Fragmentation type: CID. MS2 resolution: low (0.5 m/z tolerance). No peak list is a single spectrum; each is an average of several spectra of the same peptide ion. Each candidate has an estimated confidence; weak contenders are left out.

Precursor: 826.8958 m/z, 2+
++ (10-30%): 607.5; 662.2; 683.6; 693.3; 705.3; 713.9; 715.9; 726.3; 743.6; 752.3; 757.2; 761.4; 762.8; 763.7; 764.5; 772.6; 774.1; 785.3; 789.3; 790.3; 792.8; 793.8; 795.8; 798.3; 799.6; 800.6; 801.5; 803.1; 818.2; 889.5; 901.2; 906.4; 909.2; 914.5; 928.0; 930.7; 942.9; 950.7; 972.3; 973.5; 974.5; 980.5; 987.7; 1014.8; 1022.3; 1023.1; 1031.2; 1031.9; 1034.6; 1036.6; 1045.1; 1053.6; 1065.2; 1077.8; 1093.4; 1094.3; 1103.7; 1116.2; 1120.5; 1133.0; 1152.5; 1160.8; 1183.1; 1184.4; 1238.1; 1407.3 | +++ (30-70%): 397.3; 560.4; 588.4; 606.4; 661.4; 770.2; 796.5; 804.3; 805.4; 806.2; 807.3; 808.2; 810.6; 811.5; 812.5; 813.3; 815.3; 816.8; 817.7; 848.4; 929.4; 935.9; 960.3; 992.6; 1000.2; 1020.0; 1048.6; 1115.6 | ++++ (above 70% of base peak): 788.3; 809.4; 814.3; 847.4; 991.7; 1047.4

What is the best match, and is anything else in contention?
1. DFETLSIWTYYSK	almost certain, 99%

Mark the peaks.
y3 397.3, y4 560.4, y5 661.4, y6 847.4, y7 960.3, y8 1047.4, b5 606.4, b6 693.3, b7 806.2, b9 1093.4, precursor-H2O^2 817.7, b7 13C 807.3, y6 13C 848.4, y8 13C 1048.6

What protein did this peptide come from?
UDP-glucuronosyltransferase 2B1 (Ugt2b1, P09875), residues 100 to 112.